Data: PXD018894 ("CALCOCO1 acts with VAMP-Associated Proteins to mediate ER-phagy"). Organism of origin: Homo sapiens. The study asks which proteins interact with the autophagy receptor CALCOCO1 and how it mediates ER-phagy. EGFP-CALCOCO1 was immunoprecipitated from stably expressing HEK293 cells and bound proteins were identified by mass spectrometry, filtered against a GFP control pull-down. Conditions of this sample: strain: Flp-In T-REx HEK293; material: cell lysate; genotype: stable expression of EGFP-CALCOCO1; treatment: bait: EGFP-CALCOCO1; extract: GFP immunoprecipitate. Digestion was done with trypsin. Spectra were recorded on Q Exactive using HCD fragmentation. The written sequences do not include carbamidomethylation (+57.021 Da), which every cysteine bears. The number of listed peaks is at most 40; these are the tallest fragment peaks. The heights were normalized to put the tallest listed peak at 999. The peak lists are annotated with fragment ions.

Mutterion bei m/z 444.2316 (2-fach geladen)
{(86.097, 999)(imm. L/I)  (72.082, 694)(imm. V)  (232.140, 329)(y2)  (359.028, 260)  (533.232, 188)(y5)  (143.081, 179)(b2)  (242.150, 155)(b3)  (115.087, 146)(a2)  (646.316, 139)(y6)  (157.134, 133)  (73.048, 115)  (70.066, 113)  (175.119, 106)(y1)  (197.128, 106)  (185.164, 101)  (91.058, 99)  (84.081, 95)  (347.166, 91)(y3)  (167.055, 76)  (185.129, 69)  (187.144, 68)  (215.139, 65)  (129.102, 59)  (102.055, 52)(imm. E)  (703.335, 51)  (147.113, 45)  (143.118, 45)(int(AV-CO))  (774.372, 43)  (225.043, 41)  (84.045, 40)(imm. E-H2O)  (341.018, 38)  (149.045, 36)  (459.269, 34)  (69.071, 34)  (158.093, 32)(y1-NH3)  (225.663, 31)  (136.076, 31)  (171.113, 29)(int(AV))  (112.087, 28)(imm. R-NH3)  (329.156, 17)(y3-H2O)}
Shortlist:
#1 AAVLGEN[+0.9840]GR	0.98
Explained intensity: 65%
Bonds covered: 6 of 8
From protein: RNA-binding protein Raly (RALY, Q9UKM9)
Residues: 70-78
Organism: Homo sapiens